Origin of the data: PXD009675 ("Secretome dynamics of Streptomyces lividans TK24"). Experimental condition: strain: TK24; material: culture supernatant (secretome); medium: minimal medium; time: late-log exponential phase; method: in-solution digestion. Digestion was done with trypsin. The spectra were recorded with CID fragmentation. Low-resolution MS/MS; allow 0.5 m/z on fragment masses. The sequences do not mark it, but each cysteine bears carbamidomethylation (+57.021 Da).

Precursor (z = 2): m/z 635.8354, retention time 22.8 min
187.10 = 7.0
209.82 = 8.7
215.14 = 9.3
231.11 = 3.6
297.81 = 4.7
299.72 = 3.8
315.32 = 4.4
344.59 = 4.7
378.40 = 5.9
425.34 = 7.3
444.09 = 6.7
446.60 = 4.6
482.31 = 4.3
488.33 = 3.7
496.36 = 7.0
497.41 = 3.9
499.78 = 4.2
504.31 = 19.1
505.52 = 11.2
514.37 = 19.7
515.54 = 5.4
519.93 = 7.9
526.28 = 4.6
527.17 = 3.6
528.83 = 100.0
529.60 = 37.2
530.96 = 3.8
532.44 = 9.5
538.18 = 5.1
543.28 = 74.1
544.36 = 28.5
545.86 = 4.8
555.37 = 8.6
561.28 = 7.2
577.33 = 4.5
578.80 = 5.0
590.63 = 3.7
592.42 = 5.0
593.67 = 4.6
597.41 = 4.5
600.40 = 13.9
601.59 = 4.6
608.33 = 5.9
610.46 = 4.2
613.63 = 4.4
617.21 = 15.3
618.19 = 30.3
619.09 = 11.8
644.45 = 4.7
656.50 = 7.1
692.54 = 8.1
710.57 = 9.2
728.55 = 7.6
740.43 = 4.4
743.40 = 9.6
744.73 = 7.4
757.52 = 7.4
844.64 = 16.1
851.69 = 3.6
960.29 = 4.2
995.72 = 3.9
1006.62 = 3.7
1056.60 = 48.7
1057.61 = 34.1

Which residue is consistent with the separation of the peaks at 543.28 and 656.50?
The difference is 113.22, which corresponds to leucine or isoleucine (L/I), residue mass 113.08.

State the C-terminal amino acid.
That is arginine (R).

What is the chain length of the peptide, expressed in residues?
12 residues long.

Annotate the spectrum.
y5 (543.28) | y6 +L (656.50) | y7 +S (743.40) | y8 +T (844.64) | y10 +PD (1056.60) | y10²⁺ (528.83) | b2 +TL (215.14) | b7 (728.55) | y5-NH3 (526.28) | b6-H2O (597.41) | a2 (187.10) | y5+i (544.36) | y10+i (1057.61)

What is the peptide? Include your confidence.
1) TLPDTSLPVGDR | 98%

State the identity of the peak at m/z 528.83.
m/z 528.83 is assigned as y10²⁺, that is, the last 10 residues (PDTSLPVGDR), charge 2+.

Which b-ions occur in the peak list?
b2 and b7.

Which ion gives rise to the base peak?
At m/z 528.83: y10²⁺, corresponding to the last 10 residues (PDTSLPVGDR), charge 2+.